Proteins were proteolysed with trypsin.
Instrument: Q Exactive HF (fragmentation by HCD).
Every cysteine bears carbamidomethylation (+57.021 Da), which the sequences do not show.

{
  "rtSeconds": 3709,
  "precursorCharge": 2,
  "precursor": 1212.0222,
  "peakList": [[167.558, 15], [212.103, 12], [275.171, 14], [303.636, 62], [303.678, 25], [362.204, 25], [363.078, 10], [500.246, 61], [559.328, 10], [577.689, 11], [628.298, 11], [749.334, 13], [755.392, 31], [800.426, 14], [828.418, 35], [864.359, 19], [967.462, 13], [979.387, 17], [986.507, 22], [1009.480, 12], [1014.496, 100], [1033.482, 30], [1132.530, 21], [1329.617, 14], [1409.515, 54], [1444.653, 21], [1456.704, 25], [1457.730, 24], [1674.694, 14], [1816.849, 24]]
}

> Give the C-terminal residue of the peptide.
Lysine (K).

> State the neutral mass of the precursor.
The calculation (m/z − 1.00728) × 2 returns 2422.030 Da.

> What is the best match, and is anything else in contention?
RVEDQSIWPSMDDDEEESGAK (0.99)

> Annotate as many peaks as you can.
275.171 is y3; 362.204 is y4; 749.334 is y7; 864.359 is y8; 979.387 is y9; 1409.515 is y13; 500.246 is b4; 628.298 is b5; 828.418 is b7; 1014.496 is b8; 1329.617 is b11; 1444.653 is b12; 1674.694 is b14; 800.426 is a7; 986.507 is a8

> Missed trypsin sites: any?
Missed cleavage count: 1; located after R1.

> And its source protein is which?
Transmembrane protein 115 (TMEM115, Q12893, Homo sapiens), residues 297 to 317.

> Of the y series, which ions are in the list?
y3, y4, y7, y8, y9 and y13.